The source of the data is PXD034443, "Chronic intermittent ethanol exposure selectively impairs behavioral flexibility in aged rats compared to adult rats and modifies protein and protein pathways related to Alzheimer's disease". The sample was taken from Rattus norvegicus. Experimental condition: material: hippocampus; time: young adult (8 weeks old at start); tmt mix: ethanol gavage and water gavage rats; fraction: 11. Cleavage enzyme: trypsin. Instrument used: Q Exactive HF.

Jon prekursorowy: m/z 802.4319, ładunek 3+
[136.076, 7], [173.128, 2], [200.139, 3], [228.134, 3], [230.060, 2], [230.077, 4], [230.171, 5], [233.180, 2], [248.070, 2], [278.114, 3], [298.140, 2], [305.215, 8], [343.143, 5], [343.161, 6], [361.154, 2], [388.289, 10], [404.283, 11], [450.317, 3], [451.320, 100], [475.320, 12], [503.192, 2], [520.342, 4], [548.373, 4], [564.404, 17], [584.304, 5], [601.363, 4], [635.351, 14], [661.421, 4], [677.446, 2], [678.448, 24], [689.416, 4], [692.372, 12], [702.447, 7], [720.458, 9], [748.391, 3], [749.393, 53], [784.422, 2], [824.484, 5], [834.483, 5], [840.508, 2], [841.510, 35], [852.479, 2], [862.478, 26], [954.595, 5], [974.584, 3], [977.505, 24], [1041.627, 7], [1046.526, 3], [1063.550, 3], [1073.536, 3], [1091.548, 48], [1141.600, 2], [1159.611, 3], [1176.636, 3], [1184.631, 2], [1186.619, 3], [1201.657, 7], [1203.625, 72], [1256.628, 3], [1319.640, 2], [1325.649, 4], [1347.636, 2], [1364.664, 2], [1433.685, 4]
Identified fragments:
y1	451.320
y2	564.404
y3	678.448
y4	841.510
y5	954.595
y6	1041.627
y7	1201.657
b1	404.283
b2	475.320
b3	635.351
b4	692.372
b5	749.393
b6	862.478
b7	977.505
b8	1091.548
b10	1364.664
y3-NH3	661.421
y4-NH3	824.484
y7-NH3	1184.631
b8-H2O	1073.536
b9-H2O	1186.619
b10-NH3	1347.636
b11-H2O	1433.685
a6	834.483
a8	1063.550
int. NI-CO	200.139
int. NI	228.134
int. C(cam)S-H2O	230.060
int. DN	230.077
int. C(cam)S	248.070
int. YN	278.114
int. IC(cam)S-H2O	343.143
int. LDN	343.161
int. IC(cam)S	361.154
int. DNIC(cam)	503.192
imm. Y	136.076
tag ion	305.215
Proposed peptide: (tmtpro)-VAC(cam)GGLDNIC(cam)SIYNLK(tmtpro)
Assignment confidence: very high
Other candidates: n/a
Molecular formula: C92[13C]14H175N23[15N]4O31S2 | Calculated mass: 2404.2740 Da